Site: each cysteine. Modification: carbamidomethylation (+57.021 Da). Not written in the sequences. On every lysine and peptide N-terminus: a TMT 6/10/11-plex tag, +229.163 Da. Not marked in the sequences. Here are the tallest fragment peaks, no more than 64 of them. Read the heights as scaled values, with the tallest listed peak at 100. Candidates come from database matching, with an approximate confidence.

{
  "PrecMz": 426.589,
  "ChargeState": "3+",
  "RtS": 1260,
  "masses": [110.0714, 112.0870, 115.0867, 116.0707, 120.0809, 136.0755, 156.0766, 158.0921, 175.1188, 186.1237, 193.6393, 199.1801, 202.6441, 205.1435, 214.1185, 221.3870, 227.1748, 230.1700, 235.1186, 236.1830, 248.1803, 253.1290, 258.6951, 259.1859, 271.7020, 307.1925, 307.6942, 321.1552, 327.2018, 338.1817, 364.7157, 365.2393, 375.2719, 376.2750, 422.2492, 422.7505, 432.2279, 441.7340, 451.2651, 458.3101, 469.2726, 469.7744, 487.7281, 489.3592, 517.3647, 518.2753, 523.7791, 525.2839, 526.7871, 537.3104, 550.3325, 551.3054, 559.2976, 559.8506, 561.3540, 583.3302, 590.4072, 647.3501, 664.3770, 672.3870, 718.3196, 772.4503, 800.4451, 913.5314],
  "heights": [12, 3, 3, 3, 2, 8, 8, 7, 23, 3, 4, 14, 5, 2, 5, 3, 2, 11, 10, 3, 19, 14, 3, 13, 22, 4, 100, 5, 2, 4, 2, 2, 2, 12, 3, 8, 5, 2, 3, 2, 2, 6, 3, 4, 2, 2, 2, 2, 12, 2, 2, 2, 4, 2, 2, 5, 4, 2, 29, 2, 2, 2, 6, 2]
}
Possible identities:
#1 RLDNVIYR	very high, 99%
Modified residues: only the fixed ones
Formula: C54[13C]4H97N16[15N]O15
Monoisotopic mass: 1276.7455 Da
Explained intensity: 46%
Backbone bonds with an ion: 6 of 7
Protein: Small ribosomal subunit protein uS4 (rpsD, A0A6P1ZCP6)
Location: 99-106
Fragment annotation: immonium R-NH3 112.0870, immonium Y 136.0755, y1-NH3 158.0921, y1 175.1188, internal NV-CO 186.1237, b1²⁺ 193.6393, internal NV 214.1185, cleaved tag 230.1700, b3²⁺ 307.6942, y2-NH3 321.1552, internal NVI 327.2018, y2 338.1817, b4²⁺ 364.7157, y3 451.2651, y4 550.3325, y5-NH3 647.3501, y5 664.3770

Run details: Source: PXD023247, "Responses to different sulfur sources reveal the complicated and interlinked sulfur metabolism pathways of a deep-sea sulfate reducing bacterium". The sample originates from Oceanidesulfovibrio marinus. Experimental condition: run type: fraction series; strain: CS1; material: cells. The proteins had been digested by trypsin. Instrument: Q Exactive Plus; fragmentation: HCD.